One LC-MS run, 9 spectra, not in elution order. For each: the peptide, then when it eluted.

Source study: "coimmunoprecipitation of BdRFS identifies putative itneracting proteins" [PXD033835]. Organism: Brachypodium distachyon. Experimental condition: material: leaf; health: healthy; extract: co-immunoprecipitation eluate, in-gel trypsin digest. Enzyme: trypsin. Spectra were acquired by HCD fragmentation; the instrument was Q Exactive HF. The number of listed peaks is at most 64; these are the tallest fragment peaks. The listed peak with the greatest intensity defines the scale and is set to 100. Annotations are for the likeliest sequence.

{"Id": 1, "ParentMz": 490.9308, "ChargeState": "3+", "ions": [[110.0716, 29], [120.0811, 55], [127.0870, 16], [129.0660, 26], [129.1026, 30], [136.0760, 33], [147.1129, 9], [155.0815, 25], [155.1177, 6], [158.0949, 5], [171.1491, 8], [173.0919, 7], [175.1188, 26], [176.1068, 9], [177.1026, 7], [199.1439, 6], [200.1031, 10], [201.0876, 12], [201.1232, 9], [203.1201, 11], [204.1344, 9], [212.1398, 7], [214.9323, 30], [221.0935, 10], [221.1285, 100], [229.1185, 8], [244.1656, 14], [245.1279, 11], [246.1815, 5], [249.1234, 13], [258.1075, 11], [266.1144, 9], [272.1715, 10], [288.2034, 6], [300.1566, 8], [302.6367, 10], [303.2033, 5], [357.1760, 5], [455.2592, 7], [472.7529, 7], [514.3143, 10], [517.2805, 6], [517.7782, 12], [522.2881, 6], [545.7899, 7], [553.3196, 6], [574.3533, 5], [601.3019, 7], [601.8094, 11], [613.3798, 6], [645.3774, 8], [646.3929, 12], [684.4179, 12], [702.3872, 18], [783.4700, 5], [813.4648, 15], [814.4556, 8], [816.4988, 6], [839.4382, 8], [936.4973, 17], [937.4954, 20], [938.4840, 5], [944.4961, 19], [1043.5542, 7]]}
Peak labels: y1 +R = 175.1188, y2 +P = 272.1715, y4 +NK = 514.3143, y5 +V = 613.3798, y6 +A = 684.4179, y7 +E = 813.4648, y8 +M = 944.4961, y8(2+) = 472.7529, y9(2+) +V = 522.2881, b2 +AG = 129.0660, b3 +A = 200.1031, y1-NH3 = 158.0949
First choice: AGAEVVMEAVNKPR
Estimated confidence: high, 99%
Elution time: 14.0 minutes

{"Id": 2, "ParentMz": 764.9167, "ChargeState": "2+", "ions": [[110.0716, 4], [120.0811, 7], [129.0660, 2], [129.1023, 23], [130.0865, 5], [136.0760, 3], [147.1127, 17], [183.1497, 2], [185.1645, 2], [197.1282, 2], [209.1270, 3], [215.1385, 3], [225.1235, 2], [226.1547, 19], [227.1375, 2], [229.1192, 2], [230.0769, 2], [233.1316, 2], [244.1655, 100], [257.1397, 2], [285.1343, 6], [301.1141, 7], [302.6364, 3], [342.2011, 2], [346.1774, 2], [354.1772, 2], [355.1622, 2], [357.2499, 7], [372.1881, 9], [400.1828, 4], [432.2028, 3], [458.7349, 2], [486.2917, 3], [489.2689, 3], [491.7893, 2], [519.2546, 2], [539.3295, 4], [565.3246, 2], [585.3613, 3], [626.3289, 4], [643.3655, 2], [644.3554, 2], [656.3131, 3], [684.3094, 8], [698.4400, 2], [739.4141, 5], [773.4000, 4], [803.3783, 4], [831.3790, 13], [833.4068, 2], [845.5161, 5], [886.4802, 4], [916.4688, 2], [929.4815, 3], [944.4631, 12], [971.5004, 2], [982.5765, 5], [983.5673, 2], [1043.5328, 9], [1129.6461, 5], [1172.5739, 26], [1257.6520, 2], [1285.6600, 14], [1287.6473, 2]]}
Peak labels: y1 +K = 147.1127, y2 +P = 244.1655, y3 +I = 357.2499, y4 +E = 486.2917, y5 +V = 585.3613, y6 +I = 698.4400, y7 +F = 845.5161, y8 +H = 982.5765, y8(2+) = 491.7893, y9 +F = 1129.6461, y9(2+) = 565.3246, y11(2+) +GV = 643.3655, b2 +AG = 129.0660, b4 +DG = 301.1141, b5 +V = 400.1828, b7 +FH = 684.3094, b8 +F = 831.3790, b9 +I = 944.4631, b10 +V = 1043.5328, b11 +E = 1172.5739, b12 +I = 1285.6600, y1-H2O = 129.1023, y1-NH3 = 130.0865, y2-H2O = 226.1547, y2-NH3 = 227.1375, a5 = 372.1881, a7 = 656.3131, a8 = 803.3783, a9 = 916.4688, internal VE = 229.1192, internal GDG = 230.0769, internal FH-CO = 257.1397, internal FH = 285.1343, internal IVE = 342.2011, internal FHF = 432.2028, internal FIVE = 489.2689, imm. H = 110.0716, imm. F = 120.0811
First choice: AGDGVFHFIVEIPK
Estimated confidence: high, 99%
Elution time: 27.8 minutes

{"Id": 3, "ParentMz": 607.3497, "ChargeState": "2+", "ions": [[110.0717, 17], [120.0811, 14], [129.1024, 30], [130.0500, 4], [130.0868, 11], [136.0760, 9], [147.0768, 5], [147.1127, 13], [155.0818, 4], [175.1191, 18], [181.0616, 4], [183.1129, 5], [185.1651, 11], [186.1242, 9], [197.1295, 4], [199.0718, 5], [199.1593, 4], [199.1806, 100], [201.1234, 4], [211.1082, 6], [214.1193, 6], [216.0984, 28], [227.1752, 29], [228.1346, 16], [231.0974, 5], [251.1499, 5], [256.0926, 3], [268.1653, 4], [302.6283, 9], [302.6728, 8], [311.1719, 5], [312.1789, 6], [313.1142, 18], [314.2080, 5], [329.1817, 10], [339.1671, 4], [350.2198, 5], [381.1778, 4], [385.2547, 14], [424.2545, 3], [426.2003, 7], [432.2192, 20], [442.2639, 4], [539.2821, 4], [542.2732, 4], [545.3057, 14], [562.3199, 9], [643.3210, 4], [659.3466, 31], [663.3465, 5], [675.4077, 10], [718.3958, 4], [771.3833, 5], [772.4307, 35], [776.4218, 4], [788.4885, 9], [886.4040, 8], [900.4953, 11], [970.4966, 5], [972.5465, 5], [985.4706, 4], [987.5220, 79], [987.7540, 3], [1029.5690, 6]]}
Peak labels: y1 +Q = 147.0768, y3 +RE = 432.2192, y4 +I = 545.3057, y5 +N = 659.3466, y6 +L = 772.4307, y7 +Q = 900.4953, y8 +S = 987.5220, b2 +LI = 227.1752, b3 +S = 314.2080, b4 +Q = 442.2639, y1-NH3 = 130.0500, y8-NH3 = 970.4966, b4-H2O = 424.2545, a2 = 199.1806, internal IS-H2O = 183.1129, internal IS = 201.1234, internal SQ = 216.0984, internal LN = 228.1346, internal ISQ-H2O = 311.1719, internal ISQ = 329.1817
First choice: LISQLNIREQ
Estimated confidence: high, 99%
Elution time: 16.8 minutes

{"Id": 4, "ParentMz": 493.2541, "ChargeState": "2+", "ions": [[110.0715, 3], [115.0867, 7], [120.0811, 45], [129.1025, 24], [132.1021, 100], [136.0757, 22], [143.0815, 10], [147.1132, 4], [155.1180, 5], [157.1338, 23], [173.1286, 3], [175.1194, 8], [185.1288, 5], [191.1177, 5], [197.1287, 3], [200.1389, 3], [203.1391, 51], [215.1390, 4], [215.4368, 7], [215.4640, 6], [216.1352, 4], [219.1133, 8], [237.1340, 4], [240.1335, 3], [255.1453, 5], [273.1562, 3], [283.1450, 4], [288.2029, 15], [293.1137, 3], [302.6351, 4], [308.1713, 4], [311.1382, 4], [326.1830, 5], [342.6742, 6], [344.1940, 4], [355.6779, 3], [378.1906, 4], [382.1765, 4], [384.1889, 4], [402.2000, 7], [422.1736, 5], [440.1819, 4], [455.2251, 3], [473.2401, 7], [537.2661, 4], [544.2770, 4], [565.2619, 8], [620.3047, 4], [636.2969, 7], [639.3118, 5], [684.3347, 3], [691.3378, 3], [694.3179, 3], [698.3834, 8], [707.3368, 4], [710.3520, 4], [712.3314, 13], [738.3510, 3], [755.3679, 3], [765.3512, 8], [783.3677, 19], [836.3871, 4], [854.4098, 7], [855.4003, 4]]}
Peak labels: y1 +I = 132.1021, y2 +A = 203.1391, b3 +GSK = 273.1562, b4 +E = 402.2000, b5 +Y = 565.2619, b6 +F = 712.3314, b7 +A = 783.3677, b8 +A = 854.4098, y2-H2O = 185.1288, b3-H2O = 255.1453, b4-H2O = 384.1889, b6-H2O = 694.3179, b7-H2O = 765.3512, b8-H2O = 836.3871, a5 = 537.2661, a6 = 684.3347, internal AA-CO = 115.0867, internal AA = 143.0815, internal FA-CO = 191.1177, internal SK = 216.1352, internal FA = 219.1133, internal YF-CO = 283.1450, internal EY = 293.1137, internal YF = 311.1382, internal YFA = 382.1765, internal EYF-H2O = 422.1736, internal EYF = 440.1819, imm. F = 120.0811, imm. Y = 136.0757
First choice: GSKEYFAAI
Estimated confidence: high, 99%
Elution time: 18.4 minutes

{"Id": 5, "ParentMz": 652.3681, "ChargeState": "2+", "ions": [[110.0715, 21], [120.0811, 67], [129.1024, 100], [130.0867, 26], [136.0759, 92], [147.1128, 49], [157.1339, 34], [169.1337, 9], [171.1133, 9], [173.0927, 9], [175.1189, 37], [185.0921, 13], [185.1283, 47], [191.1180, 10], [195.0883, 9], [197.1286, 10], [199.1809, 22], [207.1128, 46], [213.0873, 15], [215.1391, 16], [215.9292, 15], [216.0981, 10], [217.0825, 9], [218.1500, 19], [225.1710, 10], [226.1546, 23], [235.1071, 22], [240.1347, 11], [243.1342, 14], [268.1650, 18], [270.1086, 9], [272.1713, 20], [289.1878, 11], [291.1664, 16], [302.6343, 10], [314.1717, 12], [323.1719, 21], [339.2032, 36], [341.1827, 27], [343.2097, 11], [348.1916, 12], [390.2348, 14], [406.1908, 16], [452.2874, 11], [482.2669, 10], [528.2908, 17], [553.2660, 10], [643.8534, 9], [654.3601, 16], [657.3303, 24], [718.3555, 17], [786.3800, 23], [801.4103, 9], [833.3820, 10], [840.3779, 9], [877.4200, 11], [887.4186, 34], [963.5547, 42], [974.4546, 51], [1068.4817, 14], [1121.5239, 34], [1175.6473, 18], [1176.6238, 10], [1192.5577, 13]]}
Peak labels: y1 +K = 147.1128, y2 +A = 218.1500, y3 +A = 289.1878, y4 +T = 390.2348, y9 = 963.5547, y11 +PD = 1175.6473, b2 +KP = 226.1546, b3 +D = 341.1827, b7 = 801.4103, y1-H2O = 129.1024, y1-NH3 = 130.0867, b3-H2O = 323.1719, p-NH3(2+) = 643.8534, imm. Y = 136.0759
First choice: KPDPSIYITAAK
Estimated confidence: high, 99%
Elution time: 12.7 minutes

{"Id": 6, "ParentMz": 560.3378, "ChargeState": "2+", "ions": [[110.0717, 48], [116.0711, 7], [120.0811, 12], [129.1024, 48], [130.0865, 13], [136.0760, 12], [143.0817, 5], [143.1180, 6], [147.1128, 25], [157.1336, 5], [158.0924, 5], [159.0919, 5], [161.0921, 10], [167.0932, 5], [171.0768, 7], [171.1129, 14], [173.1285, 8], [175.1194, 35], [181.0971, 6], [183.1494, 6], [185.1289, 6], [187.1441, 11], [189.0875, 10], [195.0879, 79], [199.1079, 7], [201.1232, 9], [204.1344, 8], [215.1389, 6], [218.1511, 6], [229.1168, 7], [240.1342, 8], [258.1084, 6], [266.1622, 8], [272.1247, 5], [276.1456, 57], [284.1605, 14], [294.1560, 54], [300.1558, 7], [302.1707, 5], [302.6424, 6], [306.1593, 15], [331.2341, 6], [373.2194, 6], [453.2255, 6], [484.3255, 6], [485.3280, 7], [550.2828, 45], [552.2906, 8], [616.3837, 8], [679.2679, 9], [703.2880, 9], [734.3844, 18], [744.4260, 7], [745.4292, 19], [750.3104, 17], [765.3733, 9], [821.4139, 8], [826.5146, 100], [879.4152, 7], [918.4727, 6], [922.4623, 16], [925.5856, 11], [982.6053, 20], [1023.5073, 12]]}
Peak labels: y1 +R = 175.1194, y6 = 616.3837, y8 +PI = 826.5146, y9 +V = 925.5856, y10 +G = 982.6053, b2 +HG = 195.0879, b3 +V = 294.1560, y1-NH3 = 158.0924, b3-H2O = 276.1456, a2 = 167.0932, a3 = 266.1622, internal VA-CO = 143.1180, internal IA-CO = 157.1336, internal VA = 171.1129, internal TV-CO = 173.1285, internal IA = 185.1289, internal TV = 201.1232, imm. H = 110.0717
First choice: HGVPIATVAVR
Estimated confidence: high, 99%
Elution time: 9.4 minutes

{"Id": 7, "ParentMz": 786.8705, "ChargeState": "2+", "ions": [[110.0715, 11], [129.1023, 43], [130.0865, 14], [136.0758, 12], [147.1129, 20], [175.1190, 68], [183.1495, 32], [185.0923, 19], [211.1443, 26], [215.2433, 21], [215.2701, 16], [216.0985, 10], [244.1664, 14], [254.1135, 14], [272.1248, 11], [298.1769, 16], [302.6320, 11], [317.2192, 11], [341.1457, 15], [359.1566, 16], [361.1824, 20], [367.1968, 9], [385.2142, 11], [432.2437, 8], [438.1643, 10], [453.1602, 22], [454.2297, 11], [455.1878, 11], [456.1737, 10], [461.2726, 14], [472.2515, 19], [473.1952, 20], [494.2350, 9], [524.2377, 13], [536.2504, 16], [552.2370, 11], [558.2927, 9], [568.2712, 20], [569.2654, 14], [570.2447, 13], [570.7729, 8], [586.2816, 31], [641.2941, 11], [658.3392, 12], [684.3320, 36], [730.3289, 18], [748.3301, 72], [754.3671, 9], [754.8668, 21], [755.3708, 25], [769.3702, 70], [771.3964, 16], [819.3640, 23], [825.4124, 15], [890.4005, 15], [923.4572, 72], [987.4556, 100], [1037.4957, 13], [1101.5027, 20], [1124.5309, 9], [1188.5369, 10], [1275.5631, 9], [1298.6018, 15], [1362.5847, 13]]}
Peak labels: y1 +R = 175.1190, y4 +M(+15.99)VD = 536.2504, y6 +PD = 748.3301, y7 +A = 819.3640, y8 +A = 890.4005, y9 +P = 987.4556, y9(2+) = 494.2350, y10 +N = 1101.5027, y11 +S = 1188.5369, y12 +S = 1275.5631, y13 +S = 1362.5847, y14(2+) +P = 730.3289, b2 +LP = 211.1443, b3 +S = 298.1769, b4 +S = 385.2142, b6 +SN = 586.2816, b8 +PA = 754.3671, b9 +A = 825.4124, b11 +PD = 1037.4957, y4-CH4SO = 472.2515, y6-CH4SO = 684.3320, y7-CH4SO = 755.3708, y9-CH4SO = 923.4572, y11-CH4SO = 1124.5309, y13-CH4SO = 1298.6018, b4-H2O = 367.1968, b5-H2O = 454.2297, b6-H2O = 568.2712, b6-NH3 = 569.2654, a2 = 183.1495, a6 = 558.2927, p-CH4SO(2+) = 754.8668, internal PS = 185.0923, internal PSS-H2O = 254.1135, internal PSS = 272.1248, internal PSSS = 359.1566
First choice: LPSSSNPAAPDM(+15.99)VDR
Estimated confidence: high, 99%
Elution time: 10.1 minutes

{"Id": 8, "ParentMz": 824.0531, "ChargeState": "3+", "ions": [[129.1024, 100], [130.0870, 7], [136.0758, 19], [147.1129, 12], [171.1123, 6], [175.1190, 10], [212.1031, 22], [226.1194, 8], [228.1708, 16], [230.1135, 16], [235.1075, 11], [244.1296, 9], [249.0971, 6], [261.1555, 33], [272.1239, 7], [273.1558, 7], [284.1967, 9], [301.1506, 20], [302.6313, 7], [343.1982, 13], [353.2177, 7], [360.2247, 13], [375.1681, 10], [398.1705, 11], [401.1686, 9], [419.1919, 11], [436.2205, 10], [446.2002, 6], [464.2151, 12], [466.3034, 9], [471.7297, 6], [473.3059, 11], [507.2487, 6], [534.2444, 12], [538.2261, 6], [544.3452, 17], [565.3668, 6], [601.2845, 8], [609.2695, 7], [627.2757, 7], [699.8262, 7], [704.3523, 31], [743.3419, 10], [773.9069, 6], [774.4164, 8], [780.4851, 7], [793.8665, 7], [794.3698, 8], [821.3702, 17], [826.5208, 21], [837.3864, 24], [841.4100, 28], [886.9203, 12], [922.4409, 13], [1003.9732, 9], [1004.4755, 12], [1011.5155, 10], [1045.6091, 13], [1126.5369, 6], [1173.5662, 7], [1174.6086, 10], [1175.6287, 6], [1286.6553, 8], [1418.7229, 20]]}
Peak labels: y1 +R = 175.1190, y4 +AQC(+57.02) = 534.2444, y6 +GL = 704.3523, y7 +H = 841.4100, y9 +AV = 1011.5155, y10 +D = 1126.5369, y14(2+) = 699.8262, y15(2+) +S = 743.3419, y16(2+) +T = 793.8665, y17(2+) +S = 837.3864, y18(2+) +V = 886.9203, y19(2+) +A = 922.4409, y20(2+) +Y = 1003.9732, b3 +ASA = 230.1135, b4 +A = 301.1506, b5 +Y = 464.2151, b6 +Y = 627.2757, b22(2+) = 1004.4755, b3-H2O = 212.1031, b5-H2O = 446.2002, b6-H2O = 609.2695, a4 = 273.1558, a5 = 436.2205, internal AYY = 398.1705, imm. Y = 136.0758, y16(2+)+i = 794.3698
First choice: ASAAYYAVSTSGSGADAVHGLAQC(+57.02)R
Estimated confidence: high, 99%
Probable second peptide in the scan: VKDEEGYPAIALVNK, charge 2, m/z 823.45; its peaks: y1 = 147.1129, b2 = 228.1708, y2 = 261.1555, b3 = 343.1982, y3 = 360.2247, y4 = 473.3059, y5 = 544.3452, b5 = 601.2845, b7 = 821.3702, y10 = 1045.6091, b12 = 1286.6553, y13 = 1418.7229
Elution time: 17.7 minutes

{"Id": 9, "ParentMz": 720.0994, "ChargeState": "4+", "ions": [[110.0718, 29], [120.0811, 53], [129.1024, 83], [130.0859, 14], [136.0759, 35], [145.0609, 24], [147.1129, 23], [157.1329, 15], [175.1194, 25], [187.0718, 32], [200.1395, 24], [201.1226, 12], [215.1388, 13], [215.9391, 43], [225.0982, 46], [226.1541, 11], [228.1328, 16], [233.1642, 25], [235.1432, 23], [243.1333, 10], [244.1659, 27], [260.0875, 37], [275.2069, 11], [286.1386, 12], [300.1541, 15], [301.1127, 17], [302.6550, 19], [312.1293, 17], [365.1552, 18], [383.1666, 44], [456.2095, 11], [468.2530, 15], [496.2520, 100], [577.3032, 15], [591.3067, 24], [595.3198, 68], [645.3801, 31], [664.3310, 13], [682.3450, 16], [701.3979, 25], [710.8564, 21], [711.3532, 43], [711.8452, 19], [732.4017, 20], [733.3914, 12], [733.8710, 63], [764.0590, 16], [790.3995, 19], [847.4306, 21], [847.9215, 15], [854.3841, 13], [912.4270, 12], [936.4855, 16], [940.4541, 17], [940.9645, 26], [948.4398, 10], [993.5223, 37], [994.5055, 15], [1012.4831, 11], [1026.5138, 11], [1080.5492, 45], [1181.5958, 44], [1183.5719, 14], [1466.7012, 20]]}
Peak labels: y1 +K = 147.1129, y2 +K = 275.2069, y5 +PC(+57.02)L = 645.3801, y6 +S = 732.4017, y8 +GF = 936.4855, y9 +G = 993.5223, y10 +S = 1080.5492, y11 +T = 1181.5958, y11(2+) = 591.3067, y14(2+) +GEV = 733.8710, y15(2+) +I = 790.3995, y16(2+) +N = 847.4306, y18(2+) +GE = 940.4541, y20(2+) +GS = 1012.4831, b2 +SH = 225.0982, b3 +S = 312.1293, b4 +A = 383.1666, b5 +I = 496.2520, b6 +V = 595.3198, b7 +S = 682.3450, b9 +GD = 854.3841, b10(2+) +G = 456.2095, y1-H2O = 129.1024, y1-NH3 = 130.0859, b4-H2O = 365.1552, b6-H2O = 577.3032, b7-H2O = 664.3310, a5 = 468.2530, internal SG = 145.0609, internal GE = 187.0718, internal NI-CO = 200.1395, internal VT = 201.1226, internal NI = 228.1328, internal SGD = 260.0875, internal GEV = 286.1386, internal IGE = 300.1541, internal GEN = 301.1127, imm. H = 110.0718, imm. F = 120.0811
First choice: SHSAIVSGDGSGENIGEVTSGGFSPC(+57.02)LKK
Estimated confidence: high, 99%
Elution time: 18.0 minutes